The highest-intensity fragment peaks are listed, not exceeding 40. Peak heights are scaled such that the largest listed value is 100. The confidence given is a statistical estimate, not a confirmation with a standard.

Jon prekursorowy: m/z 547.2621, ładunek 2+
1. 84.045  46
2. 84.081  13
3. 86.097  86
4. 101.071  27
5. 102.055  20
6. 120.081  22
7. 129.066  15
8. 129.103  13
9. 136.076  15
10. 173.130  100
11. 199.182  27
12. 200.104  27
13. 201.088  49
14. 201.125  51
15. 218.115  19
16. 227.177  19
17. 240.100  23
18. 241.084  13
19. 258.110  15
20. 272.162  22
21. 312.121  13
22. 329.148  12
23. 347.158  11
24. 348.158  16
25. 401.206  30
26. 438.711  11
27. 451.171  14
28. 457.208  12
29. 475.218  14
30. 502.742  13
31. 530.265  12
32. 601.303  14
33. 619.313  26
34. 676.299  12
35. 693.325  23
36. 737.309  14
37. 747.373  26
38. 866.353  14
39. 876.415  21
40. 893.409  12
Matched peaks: y2 = 218.115, y3 = 347.158, y4 = 475.218, y6 = 693.325, y8 = 893.409, b2 = 201.125, b3 = 272.162, b4 = 401.206, b6 = 619.313, b7 = 747.373, b8 = 876.415, y2-H2O = 200.104, y2-NH3 = 201.088, y3-H2O = 329.148, y4-H2O = 457.208, y6-NH3 = 676.299, b5-H2O = 530.265, b6-H2O = 601.303, a2 = 173.130, internal QE-H2O = 240.100, internal QE = 258.110, internal AEF = 348.158, imm(E-H2O) = 84.045, imm(L/I) = 86.097, imm(Q) = 101.071, imm(E) = 102.055, imm(F) = 120.081
Shortlist:
- SLAEFAQEQA	99%
Mods: none; Elemental formula: C47H72N12O18; Calculated monoisotopic mass: 1092.5088 Da; Explained intensity: 79%; Bonds covered: 6 of 9; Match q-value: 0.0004; Neutral mass: 1092.510 Da; Order not shown by the fragments: S1-L2, F5-A6, Q9-A10

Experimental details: Material from Homo sapiens was analysed. The experiment did not involve protease digestion of the sample. Fragmentation was carried out by HCD, with Orbitrap Fusion as the instrument.